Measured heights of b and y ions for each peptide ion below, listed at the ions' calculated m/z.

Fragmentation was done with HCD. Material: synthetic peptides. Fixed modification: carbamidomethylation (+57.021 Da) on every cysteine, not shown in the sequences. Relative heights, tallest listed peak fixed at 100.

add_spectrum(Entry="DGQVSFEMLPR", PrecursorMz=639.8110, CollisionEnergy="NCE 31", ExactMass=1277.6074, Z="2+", msms=[(173.056, 10, "b2"), (175.119, 3, "y1"), (272.172, 23, "y2"), (301.114, 44, "b3"), (385.256, 8, "y3"), (400.183, 6, "b4"), (487.215, 2, "b5"), (516.296, 14, "y4"), (645.339, 15, "y5"), (792.407, 28, "y6"), (879.439, 100, "y7"), (978.508, 43, "y8")])

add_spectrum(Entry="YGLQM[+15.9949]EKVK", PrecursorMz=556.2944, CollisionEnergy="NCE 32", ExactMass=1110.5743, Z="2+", msms=[(147.113, 56, "y1"), (221.092, 71, "b2"), (246.181, 31, "y2"), (334.176, 22, "b3"), (374.276, 20, "y3"), (389.710, 15, "y6^2+"), (446.252, 55, "y7^2+"), (462.235, 10, "b4"), (474.763, 100, "y8^2+"), (503.319, 19, "y4"), (609.270, 3, "b5"), (650.354, 54, "y5"), (738.313, 8, "b6"), (778.413, 67, "y6"), (866.408, 15, "b7"), (891.497, 27, "y7"), (948.518, 64, "y8"), (965.476, 23, "b8")])

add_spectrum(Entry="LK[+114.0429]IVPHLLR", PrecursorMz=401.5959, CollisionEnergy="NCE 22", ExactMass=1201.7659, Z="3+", msms=[(175.119, 5, "y1"), (269.677, 6, "y4^2+"), (284.694, 2, "b4^2+"), (288.203, 16, "y2"), (318.203, 100, "y5^2+"), (356.229, 20, "b2"), (367.737, 15, "y6^2+"), (401.287, 68, "y3"), (401.750, 44, "b6^2+"), (424.279, 42, "y7^2+"), (458.292, 4, "b7^2+"), (469.313, 12, "b3"), (538.346, 22, "y4"), (545.348, 50, "y8^2+"), (568.382, 25, "b4"), (635.399, 81, "y5"), (665.434, 10, "b5"), (734.467, 9, "y6"), (802.493, 3, "b6"), (847.551, 7, "y7")])